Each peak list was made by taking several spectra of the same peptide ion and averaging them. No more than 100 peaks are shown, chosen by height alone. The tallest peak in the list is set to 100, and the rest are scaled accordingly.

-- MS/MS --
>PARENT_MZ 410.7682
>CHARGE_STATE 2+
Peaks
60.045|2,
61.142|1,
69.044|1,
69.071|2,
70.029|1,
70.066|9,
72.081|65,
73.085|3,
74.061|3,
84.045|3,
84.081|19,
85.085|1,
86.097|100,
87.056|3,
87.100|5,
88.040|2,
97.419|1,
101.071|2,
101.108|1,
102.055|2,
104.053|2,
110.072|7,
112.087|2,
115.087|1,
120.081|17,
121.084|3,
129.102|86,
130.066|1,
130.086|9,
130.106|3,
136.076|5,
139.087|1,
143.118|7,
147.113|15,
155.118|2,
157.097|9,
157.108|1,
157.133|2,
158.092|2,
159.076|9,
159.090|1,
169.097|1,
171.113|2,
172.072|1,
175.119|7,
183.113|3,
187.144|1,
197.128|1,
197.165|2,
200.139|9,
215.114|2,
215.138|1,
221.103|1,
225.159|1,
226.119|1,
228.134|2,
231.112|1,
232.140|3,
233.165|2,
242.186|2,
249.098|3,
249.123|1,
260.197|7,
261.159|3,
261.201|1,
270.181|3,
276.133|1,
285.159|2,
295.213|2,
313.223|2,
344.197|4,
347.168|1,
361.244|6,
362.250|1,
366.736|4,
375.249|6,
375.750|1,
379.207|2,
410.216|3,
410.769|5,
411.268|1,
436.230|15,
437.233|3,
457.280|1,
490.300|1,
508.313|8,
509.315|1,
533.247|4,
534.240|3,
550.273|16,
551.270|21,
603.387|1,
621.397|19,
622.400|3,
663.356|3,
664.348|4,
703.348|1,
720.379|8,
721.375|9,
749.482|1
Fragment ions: Imm-T at 74.06, Imm-K-NH3 at 84.08, Imm-K-NH3 iso1 at 85.09, Imm-L/I at 86.10, Imm-L/I iso1 at 87.10, Imm-K at 101.11, Imm-F at 120.08, Imm-F iso1 at 121.08, y1-H2O at 129.10, y1-NH3 at 130.09, y1-H2O iso1 at 130.11, y1 at 147.11, b2-NH3 at 183.11, b2 at 200.14, y2-H2O at 242.19, y2 at 260.20, y2 iso1 at 261.20, b3-H2O at 295.21, b3 at 313.22, y3 at 361.24, y3 iso1 at 362.25, y6-NH3^2 at 366.74, y6^2 at 375.25, y6^2 iso1 at 375.75, precursor^2 at 410.77, precursor^2 iso1 at 411.27, y4-H2O at 490.30, y4 at 508.31, y4 iso1 at 509.32, y5-H2O at 603.39, y5 at 621.40, y5 iso1 at 622.40
Peptide: AKLFTLK
Conf.: 90%
Backbone bonds with an ion: 6 of 6
Order not shown by the fragments: none

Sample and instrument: The analysed material came from Escherichia coli. The spectra were recorded with HCD fragmentation.